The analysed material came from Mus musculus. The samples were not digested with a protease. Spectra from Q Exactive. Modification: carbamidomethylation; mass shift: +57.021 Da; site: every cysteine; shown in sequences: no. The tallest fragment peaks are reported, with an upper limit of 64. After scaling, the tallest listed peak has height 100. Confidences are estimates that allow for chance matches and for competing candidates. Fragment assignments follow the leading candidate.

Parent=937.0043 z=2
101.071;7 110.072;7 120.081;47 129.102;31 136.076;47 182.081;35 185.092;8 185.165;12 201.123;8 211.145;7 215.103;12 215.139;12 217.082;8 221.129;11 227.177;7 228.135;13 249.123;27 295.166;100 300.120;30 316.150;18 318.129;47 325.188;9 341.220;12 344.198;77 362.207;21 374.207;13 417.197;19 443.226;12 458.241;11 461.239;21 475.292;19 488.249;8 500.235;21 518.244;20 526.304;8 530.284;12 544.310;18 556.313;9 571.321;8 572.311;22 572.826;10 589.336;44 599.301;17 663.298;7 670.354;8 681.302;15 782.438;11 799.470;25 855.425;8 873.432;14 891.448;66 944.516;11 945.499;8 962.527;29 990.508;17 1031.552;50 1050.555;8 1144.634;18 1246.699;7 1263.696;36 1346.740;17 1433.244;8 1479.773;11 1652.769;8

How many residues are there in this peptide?
It has 16 residues.

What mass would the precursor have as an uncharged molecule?
Using (m/z − 1.00728) × 2, the mass is 1871.994 Da.

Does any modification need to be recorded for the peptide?
The answer is no.

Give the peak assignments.
182.081,y1
295.166,y2
249.123,b2
362.207,b3
475.292,b4
589.336,b5
799.470,b7
962.527,b8
1263.696,b11
1479.773,b13
344.198,b3-H2O
571.321,b5-H2O
572.311,b5-NH3
782.438,b7-NH3
944.516,b8-H2O
945.499,b8-NH3
1031.552,b9-H2O
1144.634,b10-H2O
1346.740,b12-H2O
221.129,a2
201.123,internal SI
211.145,internal PI
215.103,internal DV
215.139,internal TI
217.082,internal TD
227.177,internal IL
228.135,internal LN
300.120,internal TTD-H2O
316.150,internal TDV
318.129,internal TTD
325.188,internal LNP
341.220,internal ILN
374.207,internal PIY
417.197,internal TTDV
461.239,internal PIYS
488.249,internal NPIY
120.081,imm F
136.076,imm Y

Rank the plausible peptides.
FTILNPIYSITTDVLY
Estimated confidence: almost certain
Close rivals: n/a